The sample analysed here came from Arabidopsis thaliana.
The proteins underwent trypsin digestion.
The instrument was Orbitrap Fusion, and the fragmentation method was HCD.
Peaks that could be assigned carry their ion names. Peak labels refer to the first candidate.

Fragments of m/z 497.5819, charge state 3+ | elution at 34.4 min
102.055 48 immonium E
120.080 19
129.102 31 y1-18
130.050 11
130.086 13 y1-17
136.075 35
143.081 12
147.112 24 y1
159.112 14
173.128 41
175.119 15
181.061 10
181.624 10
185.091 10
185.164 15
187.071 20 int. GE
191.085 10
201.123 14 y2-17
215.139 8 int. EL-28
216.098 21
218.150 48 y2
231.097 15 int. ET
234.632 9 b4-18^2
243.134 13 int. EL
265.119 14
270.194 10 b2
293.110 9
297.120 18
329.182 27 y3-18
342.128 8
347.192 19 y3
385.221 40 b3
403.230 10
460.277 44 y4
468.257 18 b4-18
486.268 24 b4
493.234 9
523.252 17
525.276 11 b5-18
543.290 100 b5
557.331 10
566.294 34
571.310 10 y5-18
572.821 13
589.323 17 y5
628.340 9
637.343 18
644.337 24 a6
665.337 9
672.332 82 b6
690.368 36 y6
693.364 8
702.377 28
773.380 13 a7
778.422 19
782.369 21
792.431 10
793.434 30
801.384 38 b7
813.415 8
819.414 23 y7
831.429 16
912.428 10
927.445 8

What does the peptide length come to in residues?
It contains 13 residues.

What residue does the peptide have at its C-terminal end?
Residue: lysine (K).

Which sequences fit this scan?
RLDTGEETELEAK 0.99